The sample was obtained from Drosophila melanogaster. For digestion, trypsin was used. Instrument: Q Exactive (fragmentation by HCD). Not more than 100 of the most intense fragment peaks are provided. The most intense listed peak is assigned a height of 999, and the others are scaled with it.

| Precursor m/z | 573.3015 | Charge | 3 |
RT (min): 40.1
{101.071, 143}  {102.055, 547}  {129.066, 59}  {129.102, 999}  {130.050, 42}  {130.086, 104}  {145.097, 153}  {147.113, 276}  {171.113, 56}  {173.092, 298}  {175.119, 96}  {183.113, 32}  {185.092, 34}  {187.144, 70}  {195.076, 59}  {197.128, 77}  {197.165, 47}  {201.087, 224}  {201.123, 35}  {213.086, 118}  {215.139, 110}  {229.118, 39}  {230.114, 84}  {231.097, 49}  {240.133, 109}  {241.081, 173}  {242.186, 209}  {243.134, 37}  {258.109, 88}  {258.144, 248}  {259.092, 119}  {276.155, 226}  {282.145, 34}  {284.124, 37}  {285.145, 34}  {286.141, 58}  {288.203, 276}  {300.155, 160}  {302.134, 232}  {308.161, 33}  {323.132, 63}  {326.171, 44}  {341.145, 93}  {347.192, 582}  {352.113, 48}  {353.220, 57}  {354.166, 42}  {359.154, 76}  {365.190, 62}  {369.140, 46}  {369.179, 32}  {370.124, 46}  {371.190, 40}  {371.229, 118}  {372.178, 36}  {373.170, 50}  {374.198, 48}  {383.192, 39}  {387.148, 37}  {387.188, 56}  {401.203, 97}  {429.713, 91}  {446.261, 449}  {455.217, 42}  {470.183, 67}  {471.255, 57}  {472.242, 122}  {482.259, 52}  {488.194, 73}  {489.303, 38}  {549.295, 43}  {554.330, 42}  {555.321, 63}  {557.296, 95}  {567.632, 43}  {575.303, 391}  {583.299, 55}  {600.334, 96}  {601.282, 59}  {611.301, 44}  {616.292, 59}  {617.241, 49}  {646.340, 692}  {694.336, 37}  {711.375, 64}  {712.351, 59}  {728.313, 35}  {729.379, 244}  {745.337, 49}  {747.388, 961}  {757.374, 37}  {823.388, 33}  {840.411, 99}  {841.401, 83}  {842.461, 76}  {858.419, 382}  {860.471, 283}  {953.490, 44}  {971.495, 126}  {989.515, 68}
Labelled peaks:
mz,ion
147.113,y1 +K
276.155,y2 +E
347.192,y3 +A
446.261,y4 +V
575.303,y5 +E
646.340,y6 +A
747.388,y7 +T
374.198,y7++
860.471,y8 +L
989.515,y9 +E
242.186,b2 +LK
371.229,b3 +E
600.334,b5 +TQ
729.379,b6 +E
365.190,b6++
858.419,b7 +E
429.713,b7++
971.495,b8 +L
129.102,y1-H2O
130.086,y1-NH3
258.144,y2-H2O
557.296,y5-H2O
842.461,y8-H2O
353.220,b3-H2O
712.351,b6-NH3
840.411,b7-H2O
841.401,b7-NH3
953.490,b8-H2O
145.097,internal TA-CO
171.113,internal VA
173.092,internal TA
187.144,internal LT-CO
197.128,internal LT-H2O
201.087,internal AE
201.123,internal EV-CO
213.086,internal ET-H2O
215.139,internal LT
229.118,internal EV
230.114,internal TQ
231.097,internal ET
241.081,internal EE-H2O
243.134,internal EL
258.109,internal QE
259.092,internal EE
282.145,internal AEV-H2O
284.124,internal TAE-H2O
300.155,internal AEV
302.134,internal TAE
341.145,internal ETQ-H2O
354.166,internal EEL-H2O
359.154,internal ETQ
369.140,internal QEE-H2O
371.190,internal AEVA
372.178,internal EEL
387.148,internal QEE
401.203,internal TAEV
101.071,immonium Q
102.055,immonium E
Sequence: LKETQEELTAEVAEK
Est. probability: 99%
Modifications: none; Molecular formula: C73H124N18O29; Error: +2.6 ppm; Explained intensity: 81%; Backbone bonds with an ion: 12 of 14; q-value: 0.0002; Organism: Drosophila melanogaster; Observed mass: 1716.883 Da; Order not shown by the fragments: L1-K2, T4-Q5